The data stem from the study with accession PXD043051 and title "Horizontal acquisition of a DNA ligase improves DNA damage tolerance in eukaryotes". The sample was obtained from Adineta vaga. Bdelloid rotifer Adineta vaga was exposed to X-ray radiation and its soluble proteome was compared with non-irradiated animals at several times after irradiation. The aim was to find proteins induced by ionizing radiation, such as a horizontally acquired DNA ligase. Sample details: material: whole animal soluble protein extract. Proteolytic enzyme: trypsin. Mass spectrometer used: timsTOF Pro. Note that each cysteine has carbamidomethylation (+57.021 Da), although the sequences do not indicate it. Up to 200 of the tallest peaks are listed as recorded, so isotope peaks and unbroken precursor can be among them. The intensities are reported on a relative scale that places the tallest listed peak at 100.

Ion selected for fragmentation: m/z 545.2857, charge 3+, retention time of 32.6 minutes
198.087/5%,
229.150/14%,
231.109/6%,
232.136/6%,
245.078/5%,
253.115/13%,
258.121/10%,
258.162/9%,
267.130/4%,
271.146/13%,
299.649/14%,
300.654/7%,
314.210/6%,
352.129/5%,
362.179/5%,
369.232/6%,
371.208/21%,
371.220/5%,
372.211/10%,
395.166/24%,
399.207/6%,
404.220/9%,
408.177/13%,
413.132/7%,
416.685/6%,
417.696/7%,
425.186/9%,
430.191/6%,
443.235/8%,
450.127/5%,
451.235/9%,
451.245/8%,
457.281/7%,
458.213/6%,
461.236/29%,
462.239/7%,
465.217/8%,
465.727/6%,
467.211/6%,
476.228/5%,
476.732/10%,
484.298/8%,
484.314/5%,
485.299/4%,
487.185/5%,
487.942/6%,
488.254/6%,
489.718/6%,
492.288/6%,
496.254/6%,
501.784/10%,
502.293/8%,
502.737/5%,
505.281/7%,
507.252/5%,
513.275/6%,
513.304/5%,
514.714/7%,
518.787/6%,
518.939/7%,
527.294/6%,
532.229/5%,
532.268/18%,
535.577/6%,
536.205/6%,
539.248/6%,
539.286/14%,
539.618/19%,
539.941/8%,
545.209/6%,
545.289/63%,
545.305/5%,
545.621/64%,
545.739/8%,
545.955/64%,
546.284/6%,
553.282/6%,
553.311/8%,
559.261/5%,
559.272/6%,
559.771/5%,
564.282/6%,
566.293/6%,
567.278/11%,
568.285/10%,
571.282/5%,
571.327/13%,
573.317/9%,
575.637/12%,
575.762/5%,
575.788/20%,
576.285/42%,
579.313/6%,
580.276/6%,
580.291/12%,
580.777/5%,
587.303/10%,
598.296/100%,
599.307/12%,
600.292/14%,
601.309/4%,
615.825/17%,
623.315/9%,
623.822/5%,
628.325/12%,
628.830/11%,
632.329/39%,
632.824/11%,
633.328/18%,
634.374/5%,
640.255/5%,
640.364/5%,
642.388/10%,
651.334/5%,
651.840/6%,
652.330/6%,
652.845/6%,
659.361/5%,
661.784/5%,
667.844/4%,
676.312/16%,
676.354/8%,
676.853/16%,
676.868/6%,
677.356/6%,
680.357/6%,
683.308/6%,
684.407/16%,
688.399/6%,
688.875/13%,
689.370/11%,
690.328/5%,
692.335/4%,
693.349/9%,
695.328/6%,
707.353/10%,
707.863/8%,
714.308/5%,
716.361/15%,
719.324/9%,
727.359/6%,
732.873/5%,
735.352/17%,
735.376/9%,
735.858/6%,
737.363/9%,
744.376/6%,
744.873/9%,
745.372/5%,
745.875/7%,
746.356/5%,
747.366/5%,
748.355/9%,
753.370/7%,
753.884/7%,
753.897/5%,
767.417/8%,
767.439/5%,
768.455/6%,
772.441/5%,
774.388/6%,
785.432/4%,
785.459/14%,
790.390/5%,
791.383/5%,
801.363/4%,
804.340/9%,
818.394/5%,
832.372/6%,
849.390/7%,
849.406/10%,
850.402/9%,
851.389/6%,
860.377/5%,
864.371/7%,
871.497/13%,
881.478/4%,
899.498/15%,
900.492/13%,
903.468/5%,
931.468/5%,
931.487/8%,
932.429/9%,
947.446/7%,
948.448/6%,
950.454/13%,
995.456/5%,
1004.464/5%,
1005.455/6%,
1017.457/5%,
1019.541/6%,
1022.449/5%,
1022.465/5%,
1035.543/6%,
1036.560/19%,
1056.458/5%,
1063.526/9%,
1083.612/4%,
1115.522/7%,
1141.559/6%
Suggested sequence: no reliable match